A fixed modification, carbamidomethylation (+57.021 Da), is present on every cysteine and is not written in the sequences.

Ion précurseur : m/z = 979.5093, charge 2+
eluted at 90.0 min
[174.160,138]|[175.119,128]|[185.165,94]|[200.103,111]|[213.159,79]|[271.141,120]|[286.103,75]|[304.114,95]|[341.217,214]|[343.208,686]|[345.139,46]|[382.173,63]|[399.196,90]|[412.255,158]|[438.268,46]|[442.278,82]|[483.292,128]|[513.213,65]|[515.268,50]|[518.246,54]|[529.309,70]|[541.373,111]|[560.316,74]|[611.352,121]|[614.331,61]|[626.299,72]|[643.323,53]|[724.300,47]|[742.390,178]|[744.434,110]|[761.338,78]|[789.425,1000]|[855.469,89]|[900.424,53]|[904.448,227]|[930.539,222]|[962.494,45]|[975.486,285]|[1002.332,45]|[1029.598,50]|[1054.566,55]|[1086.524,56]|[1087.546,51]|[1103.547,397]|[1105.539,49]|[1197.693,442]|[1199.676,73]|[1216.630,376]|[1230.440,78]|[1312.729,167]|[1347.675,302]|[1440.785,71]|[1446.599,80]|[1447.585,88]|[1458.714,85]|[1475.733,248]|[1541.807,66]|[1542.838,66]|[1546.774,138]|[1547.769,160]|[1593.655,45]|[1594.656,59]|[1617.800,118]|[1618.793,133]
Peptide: LVQAAQMLQADPYSVPAR
Certainty: firm
Could also be: none
Elemental formula: C86H140N24O26S; Monoisotopic mass: 1957.0091 Da; Error: -2.6 ppm; Intensity explained: 67%; Neutral mass: 1957.004 Da
Peaks accounted for:
175.12  y1
185.17  a2
200.10  QA internal
213.16  b2
271.14  QAA internal
341.22  b3
343.21  y3
399.20  QAAQ internal
412.26  b4
442.28  y4
483.29  b5
529.31  y5
611.35  b6
742.39  b7
789.43  y7
855.47  b8
904.45  y8
975.49  y9
1054.57  b10
1086.52  y10-NH3
1103.55  y10
1216.63  y11
1347.68  y12
1458.71  y13-NH3
1475.73  y13
1546.77  y14
1547.77  y14 isotope
1617.80  y15
1618.79  y15 isotope

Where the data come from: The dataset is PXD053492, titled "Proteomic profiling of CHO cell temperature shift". Taxon: Cricetulus griseus. For digestion, trypsin was used. Acquisition: HCD on Orbitrap Eclipse.